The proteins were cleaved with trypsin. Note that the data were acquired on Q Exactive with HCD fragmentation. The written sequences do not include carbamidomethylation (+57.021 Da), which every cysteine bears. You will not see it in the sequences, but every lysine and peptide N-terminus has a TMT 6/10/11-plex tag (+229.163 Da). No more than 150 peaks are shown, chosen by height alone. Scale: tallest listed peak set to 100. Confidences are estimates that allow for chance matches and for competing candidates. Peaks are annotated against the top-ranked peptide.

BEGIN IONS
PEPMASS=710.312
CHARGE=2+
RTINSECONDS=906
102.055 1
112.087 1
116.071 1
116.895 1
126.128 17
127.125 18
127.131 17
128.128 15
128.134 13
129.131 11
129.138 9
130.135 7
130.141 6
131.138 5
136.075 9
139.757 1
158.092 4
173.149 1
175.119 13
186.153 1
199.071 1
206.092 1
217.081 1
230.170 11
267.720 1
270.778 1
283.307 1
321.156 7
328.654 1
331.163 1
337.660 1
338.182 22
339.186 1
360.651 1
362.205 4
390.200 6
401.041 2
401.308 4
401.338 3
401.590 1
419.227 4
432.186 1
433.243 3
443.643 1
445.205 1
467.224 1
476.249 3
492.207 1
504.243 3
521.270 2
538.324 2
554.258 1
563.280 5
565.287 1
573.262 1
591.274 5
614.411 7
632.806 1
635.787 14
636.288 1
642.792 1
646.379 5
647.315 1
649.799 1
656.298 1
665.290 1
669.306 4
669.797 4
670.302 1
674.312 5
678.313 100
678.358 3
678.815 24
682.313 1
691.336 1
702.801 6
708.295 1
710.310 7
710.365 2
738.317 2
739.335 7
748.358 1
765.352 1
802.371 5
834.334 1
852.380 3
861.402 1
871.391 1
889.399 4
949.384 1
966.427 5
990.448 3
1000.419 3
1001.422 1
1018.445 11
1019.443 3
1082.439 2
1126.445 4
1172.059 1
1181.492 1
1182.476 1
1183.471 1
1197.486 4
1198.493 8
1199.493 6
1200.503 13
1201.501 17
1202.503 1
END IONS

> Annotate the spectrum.
175.12 is y1 | 338.18 is y2 | 467.22 is y3 | 554.26 is y4 | 682.31 is y5 | 390.20 is b1 | 504.24 is b2 | 591.27 is b3 | 738.32 is b4 | 1082.44 is b7 | 158.09 is y1-NH3 | 321.16 is y2-NH3 | 665.29 is y5-NH3 | 765.35 is y6-CH4SO | 852.38 is y7-CH4SO | 966.43 is y8-CH4SO | 573.26 is b3-H2O | 674.31 is b4-CH4SO | 802.37 is b5-CH4SO | 889.40 is b6-CH4SO | 1018.45 is b7-CH4SO | 362.21 is a1 | 476.25 is a2 | 563.28 is a3 | 678.31 is p-CH4SO++ | 710.31 is p++ | 102.06 is imm. E | 112.09 is imm. R-NH3 | 136.08 is imm. Y | 230.17 is intact tag | 126.13 is tag reporter | 127.13 is tag reporter | 127.13 is tag reporter | 128.13 is tag reporter | 128.13 is tag reporter | 129.13 is tag reporter | 129.14 is tag reporter | 130.14 is tag reporter | 130.14 is tag reporter | 131.14 is tag reporter | 339.19 is y2 iso1 | 678.82 is p-CH4SO++ iso1 | 1019.44 is b7-CH4SO iso1

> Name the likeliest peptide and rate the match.
CNSM[Oxidation]QSEYR
Match confidence: confident
Close rivals: none

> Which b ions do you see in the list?
b1, b2, b3, b4 and b7.